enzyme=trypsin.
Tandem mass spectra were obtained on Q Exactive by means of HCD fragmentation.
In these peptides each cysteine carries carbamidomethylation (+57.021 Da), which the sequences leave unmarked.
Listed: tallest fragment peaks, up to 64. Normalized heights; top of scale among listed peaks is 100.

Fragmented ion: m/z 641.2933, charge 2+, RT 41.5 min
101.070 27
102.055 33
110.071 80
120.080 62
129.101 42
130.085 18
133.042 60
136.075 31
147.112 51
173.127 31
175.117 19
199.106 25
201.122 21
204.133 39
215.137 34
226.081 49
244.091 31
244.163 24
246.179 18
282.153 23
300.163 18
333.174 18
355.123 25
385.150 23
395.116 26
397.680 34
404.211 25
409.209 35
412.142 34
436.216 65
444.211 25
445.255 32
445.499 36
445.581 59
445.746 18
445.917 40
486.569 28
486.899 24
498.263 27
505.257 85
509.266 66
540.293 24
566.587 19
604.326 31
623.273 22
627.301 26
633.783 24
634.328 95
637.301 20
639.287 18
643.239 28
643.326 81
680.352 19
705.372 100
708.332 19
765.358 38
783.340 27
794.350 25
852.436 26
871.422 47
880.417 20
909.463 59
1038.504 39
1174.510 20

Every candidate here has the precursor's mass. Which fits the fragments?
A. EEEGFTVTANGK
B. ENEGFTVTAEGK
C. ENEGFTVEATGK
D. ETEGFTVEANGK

B (ENEGFTVTAEGK).

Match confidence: very strong
Identified fragments:
m/z 147.11: y1 +K
m/z 204.13: y2 +G
m/z 333.17: y3 +E
m/z 404.21: y4 +A
m/z 505.26: y5 +T
m/z 604.33: y6 +V
m/z 705.37: y7 +T
m/z 852.44: y8 +F
m/z 909.46: y9 +G
m/z 1038.50: y10 +E
m/z 244.09: b2 +EN
m/z 129.10: y1-H2O
m/z 130.09: y1-NH3
m/z 226.08: b2-H2O
m/z 355.12: b3-H2O
m/z 412.14: b4-H2O
m/z 102.06: a1
m/z 120.08: immonium F